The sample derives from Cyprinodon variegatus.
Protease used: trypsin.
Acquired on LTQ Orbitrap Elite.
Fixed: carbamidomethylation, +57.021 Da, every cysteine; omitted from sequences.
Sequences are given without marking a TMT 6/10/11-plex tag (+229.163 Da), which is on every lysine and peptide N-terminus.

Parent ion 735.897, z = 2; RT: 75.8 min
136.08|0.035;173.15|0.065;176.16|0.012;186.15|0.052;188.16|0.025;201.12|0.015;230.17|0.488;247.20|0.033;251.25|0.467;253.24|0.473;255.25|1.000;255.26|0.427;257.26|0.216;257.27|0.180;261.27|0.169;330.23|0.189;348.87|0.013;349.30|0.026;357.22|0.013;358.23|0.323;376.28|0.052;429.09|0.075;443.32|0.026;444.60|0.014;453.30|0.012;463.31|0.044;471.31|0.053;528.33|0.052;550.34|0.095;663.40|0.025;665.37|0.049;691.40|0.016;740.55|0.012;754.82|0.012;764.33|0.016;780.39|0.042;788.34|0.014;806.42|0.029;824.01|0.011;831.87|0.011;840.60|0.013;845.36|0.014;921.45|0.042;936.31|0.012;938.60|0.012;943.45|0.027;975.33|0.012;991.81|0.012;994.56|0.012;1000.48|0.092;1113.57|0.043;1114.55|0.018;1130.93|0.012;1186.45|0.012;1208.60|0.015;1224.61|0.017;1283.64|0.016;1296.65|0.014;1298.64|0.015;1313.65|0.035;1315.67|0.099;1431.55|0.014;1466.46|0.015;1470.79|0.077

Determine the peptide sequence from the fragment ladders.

Precursor (2+) at m/z 735.897: neutral mass 1469.779 Da.

y series, read from the C-terminus, beginning at water plus a proton (19.018):
y1 376.28: +357.26 = K(+229.16)
y2 463.31: +87.03 = S
y3 550.34: +87.03 = S
y4 665.37: +115.03 = D
y5 780.39: +115.02 = D
y6 943.45: +163.06 = Y
y7 1000.48: +57.03 = G
y8 1113.57: +113.09 = L/I
Last y -> MH+ (whole peptide): 357.22 = Q with the terminal +229.16

The b ladder begins at 1.007 (a proton) and is read from the N-terminus:
b1 358.23: +357.22 = Q with the terminal +229.16
b2 471.31: +113.08 = L/I
b3 528.33: +57.02 = G
b4 691.40: +163.07 = Y
b5 806.42: +115.02 = D
b6 921.45: +115.03 = D
From the end of the b ladder to the whole peptide (MH+, less water): 531.33 = a gap, not read here

Result: QIGYDDSSK, 1469.777 Da (calculated). The steps do not tell L from I, so the letters chosen there are not shown by the ladders.

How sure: very high, 99%
Peak identities:
cleaved tag: 230.17
b1: 358.23
a1: 330.23
y3: 550.34
y7: 1000.48
precursor: 1470.79
b2: 471.31
b3: 528.33
y1: 376.28
y4: 665.37
y2: 463.31
y8: 1113.57
y5: 780.39
b6: 921.45
imm(Y): 136.08
b5: 806.42
y6: 943.45
a2: 443.32
a4: 663.40
b4: 691.40
b2-H2O: 453.30